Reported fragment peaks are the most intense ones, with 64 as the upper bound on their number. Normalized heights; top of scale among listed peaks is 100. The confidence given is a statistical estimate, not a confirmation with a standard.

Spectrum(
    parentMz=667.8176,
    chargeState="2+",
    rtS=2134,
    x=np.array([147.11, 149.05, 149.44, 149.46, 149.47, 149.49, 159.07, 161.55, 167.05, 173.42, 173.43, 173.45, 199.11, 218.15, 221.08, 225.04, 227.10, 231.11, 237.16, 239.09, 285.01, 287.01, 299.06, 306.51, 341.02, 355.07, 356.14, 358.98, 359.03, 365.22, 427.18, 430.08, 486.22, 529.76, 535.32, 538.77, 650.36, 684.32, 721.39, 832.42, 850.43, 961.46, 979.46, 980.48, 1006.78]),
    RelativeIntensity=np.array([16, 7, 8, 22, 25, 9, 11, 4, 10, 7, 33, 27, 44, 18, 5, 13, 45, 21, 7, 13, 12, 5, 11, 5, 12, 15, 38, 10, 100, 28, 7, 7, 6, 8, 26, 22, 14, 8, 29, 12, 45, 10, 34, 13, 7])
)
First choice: [-17.0265]-QFPEEADGLFAK (0.99)
Theoretical neutral mass: 1333.6190 Da
Precursor error: +1.2 ppm
Share of listed intensity explained: 40%
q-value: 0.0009
Protein match: Pyruvate:ferredoxin oxidoreductase (pfo, Q183B6)
Location: 1151-1162
Taxon: Clostridioides difficile
Annotated peaks: 147.11 [y1+], 218.15 [y2+], 365.22 [y3+], 535.32 [y5+], 650.36 [y6+], 721.39 [y7+], 850.43 [y8+], 979.46 [y9+], 538.77 [y10++], 832.42 [y8-H2O+], 961.46 [y9-H2O+], 529.76 [y10-H2O++], 231.11 [a2+], 356.14 [int(PEE)], 427.18 [int(PEEA)]

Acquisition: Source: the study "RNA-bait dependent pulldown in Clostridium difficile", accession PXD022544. Sample from Clostridioides difficile 630. Proteolysis was carried out with trypsin. Acquisition details: instrument Orbitrap Fusion, fragmentation HCD.